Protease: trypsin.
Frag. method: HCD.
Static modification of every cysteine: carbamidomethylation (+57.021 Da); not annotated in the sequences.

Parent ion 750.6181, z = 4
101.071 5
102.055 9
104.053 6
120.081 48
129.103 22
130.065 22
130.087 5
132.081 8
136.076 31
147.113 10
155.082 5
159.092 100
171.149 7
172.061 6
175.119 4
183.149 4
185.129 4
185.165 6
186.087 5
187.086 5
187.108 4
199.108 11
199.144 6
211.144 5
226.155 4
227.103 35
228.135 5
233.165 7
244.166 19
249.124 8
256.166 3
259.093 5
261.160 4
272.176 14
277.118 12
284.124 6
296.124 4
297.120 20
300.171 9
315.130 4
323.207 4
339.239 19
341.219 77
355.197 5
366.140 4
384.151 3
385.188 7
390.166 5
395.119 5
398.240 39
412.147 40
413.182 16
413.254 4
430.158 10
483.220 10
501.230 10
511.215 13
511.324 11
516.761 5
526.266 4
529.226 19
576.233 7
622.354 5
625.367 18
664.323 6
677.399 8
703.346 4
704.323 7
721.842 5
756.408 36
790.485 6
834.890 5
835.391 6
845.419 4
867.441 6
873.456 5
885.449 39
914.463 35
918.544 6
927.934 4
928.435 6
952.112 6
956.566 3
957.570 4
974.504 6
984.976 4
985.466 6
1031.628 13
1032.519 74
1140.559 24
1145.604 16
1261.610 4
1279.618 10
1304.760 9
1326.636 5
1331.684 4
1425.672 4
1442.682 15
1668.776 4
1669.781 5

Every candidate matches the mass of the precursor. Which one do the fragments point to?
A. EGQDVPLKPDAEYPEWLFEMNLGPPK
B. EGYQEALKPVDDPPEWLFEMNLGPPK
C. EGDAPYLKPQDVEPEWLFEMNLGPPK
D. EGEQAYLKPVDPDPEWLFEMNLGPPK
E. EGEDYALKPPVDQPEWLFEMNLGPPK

A. Matching b and y ions: 22 for A, 19 for B, 18 for C, 19 for D and 18 for E.

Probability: 99%
Identified fragments: 159.092 Imm-W, 341.219 y3+, 1032.519 y9+, 120.081 Imm-F, 412.147 b4-H2O+, 885.449 y8+, 398.240 y4+, 756.408 y7+, 227.103 internal PE, 136.076 Imm-Y, 129.103 y1-H2O+, 297.120 b3-H2O+, 529.226 b5+, 244.166 y2+, 339.239 internal PLK, 625.367 y6+, 1145.604 y10+, 413.182 internal PEW, 1442.682 b13+, 272.176 internal WL-CO, 511.215 b5-H2O+, 277.118 internal FE, 511.324 y5+, 199.108 internal PE-CO, 501.230 a5+, 147.113 y1+, 430.158 b4+, 1279.618 b12+, 300.171 internal WL, 102.055 a1+, 249.124 internal FE-CO, 576.233 internal PDAEY, 233.165 internal LF-CO, 928.435 b16++ iso1, 835.391 b15++ iso1, 284.124 internal PDA, 104.053 Imm-M, 211.144 internal PL, 228.135 internal NL, 834.890 b15++, 101.071 Imm-Q, 622.354 internal PLKPDA, 1669.781 b15+ iso1, 390.166 internal EYP, 155.082 internal GP, 516.761 y9++, 186.087 internal GQ, 721.842 b13++, 130.087 y1-NH3+, 927.934 b16++, 315.130 b3+, 526.266 internal PEWL, 1261.610 b12-H2O+, 183.149 internal PL-CO, 323.207 y3-H2O+, 226.155 y2-H2O+, 1331.684 y11+, 261.160 internal LF, 1668.776 b15+, 256.166 y5++